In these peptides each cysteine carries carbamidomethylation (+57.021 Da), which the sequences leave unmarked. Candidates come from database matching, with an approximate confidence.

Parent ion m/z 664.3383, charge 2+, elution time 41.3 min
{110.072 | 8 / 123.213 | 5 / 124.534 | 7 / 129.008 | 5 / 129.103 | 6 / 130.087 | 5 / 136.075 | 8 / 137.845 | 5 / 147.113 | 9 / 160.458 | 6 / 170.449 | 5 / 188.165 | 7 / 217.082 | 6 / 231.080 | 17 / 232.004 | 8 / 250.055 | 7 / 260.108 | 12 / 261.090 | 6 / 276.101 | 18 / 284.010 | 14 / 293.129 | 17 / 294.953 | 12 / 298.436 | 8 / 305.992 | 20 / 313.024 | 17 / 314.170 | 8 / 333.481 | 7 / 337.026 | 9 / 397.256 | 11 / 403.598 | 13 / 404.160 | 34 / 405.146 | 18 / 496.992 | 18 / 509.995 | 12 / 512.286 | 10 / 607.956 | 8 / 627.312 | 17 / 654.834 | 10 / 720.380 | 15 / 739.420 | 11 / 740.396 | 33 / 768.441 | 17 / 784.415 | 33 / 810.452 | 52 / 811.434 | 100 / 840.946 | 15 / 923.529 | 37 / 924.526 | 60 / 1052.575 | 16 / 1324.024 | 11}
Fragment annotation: 147.113 y1 | 397.256 y3 | 512.286 y4 | 627.312 y5 | 740.396 y6 | 811.434 y7 | 924.526 y8 | 1052.575 y9 | 276.101 b3 | 404.160 b4 | 129.103 y1-H2O | 130.087 y1-NH3 | 110.072 imm(H)
Rank 1: SGMQIALN[+0.9840]DHLK [very strong]
Modifications: deamidation on N8
Chemical formula: C56H94N16O19S
Calculated mass: 1326.6602 Da
Precursor mass error: +1.4 ppm
Backbone bonds with an ion: 8 of 11
Protein's organism: Homo sapiens

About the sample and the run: The sample is from Homo sapiens. Enzymatic digestion was performed using trypsin. MS/MS fragmentation: HCD.